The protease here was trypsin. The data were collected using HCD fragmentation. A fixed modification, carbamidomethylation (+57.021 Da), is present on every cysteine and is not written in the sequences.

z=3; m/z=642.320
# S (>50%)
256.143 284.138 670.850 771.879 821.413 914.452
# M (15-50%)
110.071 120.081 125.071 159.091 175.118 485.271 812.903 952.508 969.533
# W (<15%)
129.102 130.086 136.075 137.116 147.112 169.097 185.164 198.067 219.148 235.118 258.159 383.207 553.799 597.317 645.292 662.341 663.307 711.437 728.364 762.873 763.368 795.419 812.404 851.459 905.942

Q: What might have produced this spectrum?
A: PWVSDFSHPHYLAGRR
Est. probability: 0.99

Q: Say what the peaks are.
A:
175.118  y1
969.533  y8
485.271  y8++
553.799  y9++
597.317  y10++
670.850  y11++
728.364  y12++
771.879  y13++
821.413  y14++
914.452  y15++
284.138  b2
383.207  b3
952.508  y8-NH3
662.341  y11-NH3++
762.873  y13-H2O++
763.368  y13-NH3++
812.404  y14-H2O++
812.903  y14-NH3++
905.942  y15-NH3++
256.143  a2
235.118  HP internal
110.071  imm H
120.081  imm F
136.075  imm Y
159.091  imm W